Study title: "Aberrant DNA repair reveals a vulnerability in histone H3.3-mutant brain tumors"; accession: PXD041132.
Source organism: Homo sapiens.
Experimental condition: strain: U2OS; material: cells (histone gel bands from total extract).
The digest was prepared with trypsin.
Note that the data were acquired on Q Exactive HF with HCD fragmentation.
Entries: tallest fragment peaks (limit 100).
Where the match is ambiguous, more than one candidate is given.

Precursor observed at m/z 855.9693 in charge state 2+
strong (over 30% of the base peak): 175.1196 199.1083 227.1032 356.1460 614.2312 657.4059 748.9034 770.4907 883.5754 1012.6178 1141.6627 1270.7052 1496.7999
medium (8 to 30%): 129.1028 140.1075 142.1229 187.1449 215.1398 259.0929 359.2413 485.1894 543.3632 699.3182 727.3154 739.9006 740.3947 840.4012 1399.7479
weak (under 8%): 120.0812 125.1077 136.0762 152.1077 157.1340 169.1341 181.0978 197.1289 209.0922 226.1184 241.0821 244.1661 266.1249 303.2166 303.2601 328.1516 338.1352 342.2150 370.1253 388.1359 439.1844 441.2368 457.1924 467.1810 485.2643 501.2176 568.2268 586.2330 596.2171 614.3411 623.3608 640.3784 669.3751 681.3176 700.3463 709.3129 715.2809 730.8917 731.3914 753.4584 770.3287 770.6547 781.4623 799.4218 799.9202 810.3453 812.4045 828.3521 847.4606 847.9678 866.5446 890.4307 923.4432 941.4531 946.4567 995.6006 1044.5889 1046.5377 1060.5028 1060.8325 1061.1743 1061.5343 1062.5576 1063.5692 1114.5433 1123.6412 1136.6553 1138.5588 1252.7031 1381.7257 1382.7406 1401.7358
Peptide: LTPEEEEILNK(+56.03)K(+56.03)R
Probability: 90%
Monoisotopic mass: 1709.9200 Da; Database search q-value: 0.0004; From protein: Small ribosomal subunit protein eS8 (RPS8, P62241); Observed mass: 1709.924 Da
Assignments: {"175.12": "y1", "181.10": "int(TP-H2O)", "187.14": "a2", "197.13": "b2-H2O", "199.11": "int(TP)", "209.09": "int(PE-H2O)", "215.14": "b2", "227.10": "int(PE)", "241.08": "int(EE-H2O)", "259.09": "int(EE)", "328.15": "int(TPE)", "338.14": "int(PEE-H2O)", "342.22": "y2-NH3", "356.15": "int(PEE)", "359.24": "y2", "370.13": "int(EEE-H2O)", "388.14": "int(EEE)", "441.24": "b4", "457.19": "int(TPEE)", "485.19": "int(PEEE)", "485.26": "int(EEIL)", "501.22": "int(EEEI)", "543.36": "y3", "614.23": "int(PEEEE)", "640.38": "y4-NH3", "657.41": "y4", "681.32": "b6-H2O", "699.32": "b6", "727.32": "int(PEEEEI)", "739.90": "y11-H2O++", "740.39": "y11-NH3++", "748.90": "y11++", "753.46": "y5-NH3", "770.49": "y5", "799.42": "y12++", "799.92": "y12++ isotope", "847.46": "precursor-NH3++", "847.97": "precursor-NH3++ isotope", "866.54": "y6-NH3", "883.58": "y6", "923.44": "b8-H2O", "941.45": "b8", "995.60": "y7-NH3", "1012.62": "y7", "1123.64": "y8-H2O", "1141.66": "y8", "1252.70": "y9-H2O", "1270.71": "y9", "1381.73": "y10-H2O", "1382.74": "y10-H2O isotope", "1399.75": "y10", "1496.80": "y11"}